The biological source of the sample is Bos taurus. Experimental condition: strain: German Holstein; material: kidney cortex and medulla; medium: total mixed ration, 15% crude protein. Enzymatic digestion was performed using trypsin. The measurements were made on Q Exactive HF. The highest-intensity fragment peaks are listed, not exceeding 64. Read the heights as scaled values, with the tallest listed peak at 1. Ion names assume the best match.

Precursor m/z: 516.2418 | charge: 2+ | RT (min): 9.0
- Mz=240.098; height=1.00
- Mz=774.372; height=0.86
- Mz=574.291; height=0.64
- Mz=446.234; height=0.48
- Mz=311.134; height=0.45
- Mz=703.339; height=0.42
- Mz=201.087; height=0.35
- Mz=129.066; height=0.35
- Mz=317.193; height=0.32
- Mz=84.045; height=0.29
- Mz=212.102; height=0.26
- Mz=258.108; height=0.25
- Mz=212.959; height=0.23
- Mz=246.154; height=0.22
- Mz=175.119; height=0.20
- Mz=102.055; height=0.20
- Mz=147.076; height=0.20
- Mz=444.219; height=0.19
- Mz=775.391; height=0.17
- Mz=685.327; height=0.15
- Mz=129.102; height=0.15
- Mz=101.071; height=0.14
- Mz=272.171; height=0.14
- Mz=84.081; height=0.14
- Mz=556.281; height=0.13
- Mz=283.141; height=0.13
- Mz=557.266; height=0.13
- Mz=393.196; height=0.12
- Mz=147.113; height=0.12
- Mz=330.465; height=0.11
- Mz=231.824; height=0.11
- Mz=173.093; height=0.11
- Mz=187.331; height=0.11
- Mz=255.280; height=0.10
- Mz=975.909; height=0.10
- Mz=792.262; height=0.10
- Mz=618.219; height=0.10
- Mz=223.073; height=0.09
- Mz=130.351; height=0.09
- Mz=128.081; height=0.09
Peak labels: 175.119 y1; 246.154 y2; 317.193 y3; 446.234 y4; 574.291 y5; 703.339 y6; 774.372 y7; 258.108 b2; 556.281 y5-H2O; 557.266 y5-NH3; 685.327 y6-H2O; 240.098 b2-H2O; 311.134 b3-H2O; 102.055 a1; 173.093 int AE-CO; 201.087 int AE; 84.045 immonium E-H2O; 101.071 immonium Q
Plausible peptides: {"EQAEQEAAR": 0.99}
Modified residues: none | Chemical formula: C40H66N14O18 | Error: +1.1 ppm | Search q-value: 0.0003 | Organism: Bos taurus | Order taken from the database: E1-Q2